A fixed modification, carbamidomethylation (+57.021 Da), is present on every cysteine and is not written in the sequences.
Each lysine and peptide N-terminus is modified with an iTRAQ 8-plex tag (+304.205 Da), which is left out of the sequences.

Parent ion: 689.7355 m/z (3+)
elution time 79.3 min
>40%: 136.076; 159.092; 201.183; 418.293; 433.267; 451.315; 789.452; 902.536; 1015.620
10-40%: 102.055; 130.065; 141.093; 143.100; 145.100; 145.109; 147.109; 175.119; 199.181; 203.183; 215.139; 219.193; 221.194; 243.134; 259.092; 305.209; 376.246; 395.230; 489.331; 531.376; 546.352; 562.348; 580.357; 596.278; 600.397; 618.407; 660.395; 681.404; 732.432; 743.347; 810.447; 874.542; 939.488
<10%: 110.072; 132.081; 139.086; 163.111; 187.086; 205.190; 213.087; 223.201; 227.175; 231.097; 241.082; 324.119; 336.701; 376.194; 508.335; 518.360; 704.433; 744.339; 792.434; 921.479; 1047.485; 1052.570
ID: QLWGLLIEETEK, very strong
Monoisotopic mass: 2066.1873 Da | Precursor mass error: -1.3 ppm | Matched intensity: 57% | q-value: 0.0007 | Taxon: Homo sapiens | Order not shown by the fragments: none
Peaks accounted for: 789.452 = b4 | 902.536 = b5 | 451.315 = y1 | 159.092 = imm. W | 1015.620 = b6 | 433.267 = b1 | 546.352 = b2 | 681.404 = y3 | 580.357 = y2 | 305.209 = whole tag | 732.432 = b3 | 102.055 = imm. E | 939.488 = y5 | 810.447 = y4 | 874.542 = a5 | 243.134 = internal-IE | 199.181 = internal-LL-CO | 259.092 = internal-EE | 562.348 = y2-H2O | 215.139 = internal-IE-CO | 704.433 = a3 | 213.087 = internal-ET-H2O | 241.082 = internal-EE-H2O | 227.175 = internal-LL | 231.097 = internal-ET | 921.479 = y5-H2O | 518.360 = a2 | 792.434 = y4-H2O | 1052.570 = y6

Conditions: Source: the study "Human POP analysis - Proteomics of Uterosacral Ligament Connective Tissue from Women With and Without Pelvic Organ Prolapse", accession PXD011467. Biological source: Homo sapiens. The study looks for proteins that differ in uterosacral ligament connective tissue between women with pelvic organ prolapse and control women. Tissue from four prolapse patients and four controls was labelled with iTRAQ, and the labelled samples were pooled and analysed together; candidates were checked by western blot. Experimental condition: material: uterosacral ligament connective tissue. Digested with trypsin. Data were collected on Q Exactive.